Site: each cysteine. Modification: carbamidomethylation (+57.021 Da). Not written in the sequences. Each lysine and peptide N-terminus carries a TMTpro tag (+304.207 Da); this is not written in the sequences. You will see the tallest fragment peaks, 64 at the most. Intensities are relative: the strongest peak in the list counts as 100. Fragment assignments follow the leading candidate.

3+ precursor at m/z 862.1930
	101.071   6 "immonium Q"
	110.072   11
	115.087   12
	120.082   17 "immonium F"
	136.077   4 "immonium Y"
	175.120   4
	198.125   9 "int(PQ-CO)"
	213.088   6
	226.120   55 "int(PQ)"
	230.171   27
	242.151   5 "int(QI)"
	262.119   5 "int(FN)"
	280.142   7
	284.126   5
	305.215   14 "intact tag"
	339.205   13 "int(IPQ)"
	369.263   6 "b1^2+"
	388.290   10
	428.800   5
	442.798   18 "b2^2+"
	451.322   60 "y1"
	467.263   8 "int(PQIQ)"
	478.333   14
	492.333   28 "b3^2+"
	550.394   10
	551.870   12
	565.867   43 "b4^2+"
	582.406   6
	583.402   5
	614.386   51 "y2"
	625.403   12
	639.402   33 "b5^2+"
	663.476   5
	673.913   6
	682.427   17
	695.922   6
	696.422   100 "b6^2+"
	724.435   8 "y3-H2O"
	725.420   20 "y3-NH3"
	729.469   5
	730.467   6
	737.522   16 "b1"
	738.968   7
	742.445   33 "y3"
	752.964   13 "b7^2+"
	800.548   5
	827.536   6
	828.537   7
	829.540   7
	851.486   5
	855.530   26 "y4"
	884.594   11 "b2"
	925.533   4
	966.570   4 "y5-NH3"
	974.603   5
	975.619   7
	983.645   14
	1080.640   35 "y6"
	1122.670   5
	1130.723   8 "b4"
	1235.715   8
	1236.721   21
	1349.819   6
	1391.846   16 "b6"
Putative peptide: KFVFFNIPQIQYK - 0.99
Molecular formula: C108[13C]21H197N21[15N]6O27
Explained intensity: 69%
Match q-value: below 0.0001
From protein: Small ribosomal subunit protein mS25 (Mrps25, Q9D125)

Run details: The sample under study is from Mus musculus. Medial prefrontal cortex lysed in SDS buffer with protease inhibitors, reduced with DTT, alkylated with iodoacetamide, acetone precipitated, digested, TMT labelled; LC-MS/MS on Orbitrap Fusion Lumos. The digestion used trypsin. Run on Orbitrap Fusion Lumos.